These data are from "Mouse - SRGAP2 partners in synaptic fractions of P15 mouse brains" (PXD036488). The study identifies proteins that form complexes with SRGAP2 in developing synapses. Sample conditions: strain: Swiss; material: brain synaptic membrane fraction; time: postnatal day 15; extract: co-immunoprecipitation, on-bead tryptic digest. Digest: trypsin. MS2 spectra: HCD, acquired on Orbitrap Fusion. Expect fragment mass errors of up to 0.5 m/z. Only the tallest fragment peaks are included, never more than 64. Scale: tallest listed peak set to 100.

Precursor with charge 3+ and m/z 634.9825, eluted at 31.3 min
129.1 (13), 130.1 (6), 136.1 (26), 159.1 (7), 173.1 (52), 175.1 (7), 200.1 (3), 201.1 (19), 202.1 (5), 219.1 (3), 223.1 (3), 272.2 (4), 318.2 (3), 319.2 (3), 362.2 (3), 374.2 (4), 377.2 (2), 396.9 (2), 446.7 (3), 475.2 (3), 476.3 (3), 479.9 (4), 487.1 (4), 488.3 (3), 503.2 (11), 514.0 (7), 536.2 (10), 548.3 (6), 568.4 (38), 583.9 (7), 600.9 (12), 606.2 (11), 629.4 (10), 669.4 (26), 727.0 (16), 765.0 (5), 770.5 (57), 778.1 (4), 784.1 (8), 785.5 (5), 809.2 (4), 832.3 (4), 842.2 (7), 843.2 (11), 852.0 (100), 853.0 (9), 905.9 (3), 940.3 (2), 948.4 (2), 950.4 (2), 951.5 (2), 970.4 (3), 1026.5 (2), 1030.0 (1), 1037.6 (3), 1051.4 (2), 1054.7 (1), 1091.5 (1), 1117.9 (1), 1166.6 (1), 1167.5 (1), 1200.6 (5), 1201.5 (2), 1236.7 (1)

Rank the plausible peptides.
SLYSDHELRALDEAQR (99%)

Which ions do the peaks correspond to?
175.1 = y1 | 374.2 = y3 | 503.2 = y4 | 479.9 = y8++ | 536.2 = y9++ | 1200.6 = y10 | 600.9 = y10++ | 669.4 = y11++ | 727.0 = y12++ | 770.5 = y13++ | 852.0 = y14++ | 568.4 = y14+++ | 606.2 = y15+++ | 201.1 = b2 | 832.3 = b7 | 548.3 = b5-H2O | 173.1 = a2 | 843.2 = y14-H2O++ or y14-NH3++ | 629.4 = p-H2O+++ | 136.1 = imm. Y | 1201.5 = y10 iso1

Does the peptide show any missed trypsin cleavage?
missed=1; after R9.

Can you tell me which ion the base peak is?
That peak, m/z 852.0, is y14++: the last 14 residues (YSDHELRALDEAQR), charge 2+.